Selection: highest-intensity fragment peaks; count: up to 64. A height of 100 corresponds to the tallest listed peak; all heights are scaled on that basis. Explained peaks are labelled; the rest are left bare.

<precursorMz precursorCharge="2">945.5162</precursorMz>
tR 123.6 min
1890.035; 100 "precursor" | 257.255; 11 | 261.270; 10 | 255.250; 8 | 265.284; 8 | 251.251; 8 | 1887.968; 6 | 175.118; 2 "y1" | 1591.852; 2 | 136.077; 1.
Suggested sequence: (tmtpro)-LDSGDLLQQAQEIR - tentative, 60%
Neutral mass: 1889.018 Da

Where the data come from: Sample organism: Cricetulus griseus. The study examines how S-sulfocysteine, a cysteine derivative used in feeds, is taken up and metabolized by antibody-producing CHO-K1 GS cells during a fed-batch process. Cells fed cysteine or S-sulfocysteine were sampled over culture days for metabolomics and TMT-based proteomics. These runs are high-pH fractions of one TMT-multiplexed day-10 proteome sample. Recorded for this sample: run type: fraction series; strain: CHO-K1 GS; material: cells; extract: tryptic peptides, high pH reversed-phase fraction; fraction: fraction 2. The peptides result from digestion with trypsin. Instrument = timsTOF Pro.